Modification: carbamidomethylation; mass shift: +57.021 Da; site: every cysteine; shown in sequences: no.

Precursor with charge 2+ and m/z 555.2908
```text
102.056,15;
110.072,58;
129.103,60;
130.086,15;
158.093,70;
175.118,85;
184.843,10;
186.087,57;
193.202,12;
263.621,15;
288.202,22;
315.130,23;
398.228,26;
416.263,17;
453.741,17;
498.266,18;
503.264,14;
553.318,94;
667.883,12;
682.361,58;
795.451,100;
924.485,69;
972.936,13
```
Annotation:
175.118 y1 +R
288.202 y2 +L
416.263 y3 +Q
553.318 y4 +H
682.361 y5 +E
795.451 y6 +L
398.228 y6++
924.485 y7 +E
498.266 y8++ +A
186.087 b2 +NA
315.130 b3 +E
453.741 y7-H2O++
158.093 a2
102.056 imm(E)
110.072 imm(H)
Putative IDs:
1) NAELEHQLR - 99%
Formula: C46H76N16O16; Mass error: +4.1 ppm; Bond coverage: 8 of 8; Protein's organism: Homo sapiens

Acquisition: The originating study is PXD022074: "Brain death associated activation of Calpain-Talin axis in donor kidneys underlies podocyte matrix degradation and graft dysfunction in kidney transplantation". Source organism: Homo sapiens. enzyme=trypsin. These spectra were measured on Q Exactive HF.